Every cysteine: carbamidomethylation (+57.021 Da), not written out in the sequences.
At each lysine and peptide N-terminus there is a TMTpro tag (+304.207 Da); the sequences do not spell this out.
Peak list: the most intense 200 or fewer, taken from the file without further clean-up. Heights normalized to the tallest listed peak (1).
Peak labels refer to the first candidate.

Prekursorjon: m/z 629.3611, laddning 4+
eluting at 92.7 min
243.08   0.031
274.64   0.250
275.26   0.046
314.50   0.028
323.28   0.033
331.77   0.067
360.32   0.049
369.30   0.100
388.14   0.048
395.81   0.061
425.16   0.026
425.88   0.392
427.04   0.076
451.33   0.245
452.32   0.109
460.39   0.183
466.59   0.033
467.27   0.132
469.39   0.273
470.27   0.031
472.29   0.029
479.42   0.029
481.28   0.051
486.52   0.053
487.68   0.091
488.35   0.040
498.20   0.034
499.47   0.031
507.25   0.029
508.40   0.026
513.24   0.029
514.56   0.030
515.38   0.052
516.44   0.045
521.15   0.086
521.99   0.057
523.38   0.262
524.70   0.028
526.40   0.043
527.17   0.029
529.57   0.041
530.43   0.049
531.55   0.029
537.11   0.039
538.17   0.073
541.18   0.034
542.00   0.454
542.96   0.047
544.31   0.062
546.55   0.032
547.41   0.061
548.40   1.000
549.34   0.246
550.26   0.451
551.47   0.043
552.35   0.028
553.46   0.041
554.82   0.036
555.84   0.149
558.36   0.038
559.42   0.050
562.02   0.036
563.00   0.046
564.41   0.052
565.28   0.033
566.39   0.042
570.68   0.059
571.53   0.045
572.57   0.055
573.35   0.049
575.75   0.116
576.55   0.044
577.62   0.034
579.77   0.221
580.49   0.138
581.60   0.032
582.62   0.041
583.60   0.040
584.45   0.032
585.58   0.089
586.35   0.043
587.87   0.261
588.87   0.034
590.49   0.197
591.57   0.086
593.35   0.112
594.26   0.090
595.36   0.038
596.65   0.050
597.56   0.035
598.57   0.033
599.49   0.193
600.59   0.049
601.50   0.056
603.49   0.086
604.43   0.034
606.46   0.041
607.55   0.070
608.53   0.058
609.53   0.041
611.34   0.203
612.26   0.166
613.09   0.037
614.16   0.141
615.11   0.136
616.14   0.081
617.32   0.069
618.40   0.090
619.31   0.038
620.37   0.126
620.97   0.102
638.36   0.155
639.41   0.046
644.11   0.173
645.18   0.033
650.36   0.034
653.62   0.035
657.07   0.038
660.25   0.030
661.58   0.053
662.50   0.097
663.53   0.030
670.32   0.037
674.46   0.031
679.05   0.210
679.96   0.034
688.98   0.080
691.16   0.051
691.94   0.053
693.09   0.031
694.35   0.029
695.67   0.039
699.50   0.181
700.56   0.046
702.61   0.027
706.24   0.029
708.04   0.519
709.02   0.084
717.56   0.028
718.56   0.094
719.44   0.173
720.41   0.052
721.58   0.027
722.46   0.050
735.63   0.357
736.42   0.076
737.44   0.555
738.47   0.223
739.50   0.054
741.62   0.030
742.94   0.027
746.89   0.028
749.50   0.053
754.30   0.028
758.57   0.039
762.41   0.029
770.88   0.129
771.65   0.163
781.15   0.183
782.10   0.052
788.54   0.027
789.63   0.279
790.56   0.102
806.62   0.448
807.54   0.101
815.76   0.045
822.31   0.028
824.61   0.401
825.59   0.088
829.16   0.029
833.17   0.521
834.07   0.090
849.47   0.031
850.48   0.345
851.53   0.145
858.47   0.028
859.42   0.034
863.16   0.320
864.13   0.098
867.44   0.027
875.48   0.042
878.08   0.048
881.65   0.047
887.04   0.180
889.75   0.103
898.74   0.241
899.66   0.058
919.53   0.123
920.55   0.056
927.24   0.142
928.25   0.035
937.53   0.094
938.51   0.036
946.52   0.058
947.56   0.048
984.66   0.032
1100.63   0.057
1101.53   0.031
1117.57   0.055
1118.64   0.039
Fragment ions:
451.33 y_1
548.40 y_2
662.50 y_3
719.44 y_4
579.77 y_9^2+
644.11 y_10^2+
708.04 y_11^2+
789.63 y_12^2+
833.17 y_13^2+
638.36 b_3
737.44 b_4
850.48 b_5
425.88 b_5^2+
937.53 b_6
1100.63 b_7
679.05 b_9^2+
735.63 b_10^2+
770.88 b_11^2+
806.62 b_12^2+
863.16 b_13^2+
898.74 b_14^2+
927.24 b_15^2+
620.37 b_3-18
919.53 b_6-18
889.75 y_14^2+ or b_14-18^2+
549.34 y_2 M+1
639.41 b_3 M+1
663.53 y_3 M+1
720.41 y_4 M+1
738.47 b_4 M+1
851.53 b_5 M+1
920.55 b_6-18 M+1
938.51 b_6 M+1
1101.53 b_7 M+1
Possible sequences: {"FGEVISYQQLAALAGNPK": 0.99}
Elemental formula: C103[13C]14H186N24[15N]4O32 | Calculated mass: 2513.4139 Da | Precursor mass error: +0.6 ppm | Intensity explained: 40% | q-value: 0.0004 | Protein: Methylated-DNA--protein-cysteine methyltransferase (MGMT, P16455) | Protein positions: 108-125

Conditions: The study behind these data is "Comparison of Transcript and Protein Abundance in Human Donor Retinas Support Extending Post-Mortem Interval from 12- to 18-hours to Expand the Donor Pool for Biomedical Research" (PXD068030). Source species: Homo sapiens. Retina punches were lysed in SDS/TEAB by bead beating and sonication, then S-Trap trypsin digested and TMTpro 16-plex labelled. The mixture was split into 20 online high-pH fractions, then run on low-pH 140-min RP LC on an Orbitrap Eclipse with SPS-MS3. Recorded for this sample: material: retina (macular punch inferior to fovea); mixed in multiplex: post-mortem interval 12 h and 18 h, 7 donors; fraction: high pH fraction 34% acetonitrile. Protease used: trypsin. Data were collected with CID fragmentation on Orbitrap Eclipse. Expect fragment mass errors of up to 0.5 m/z.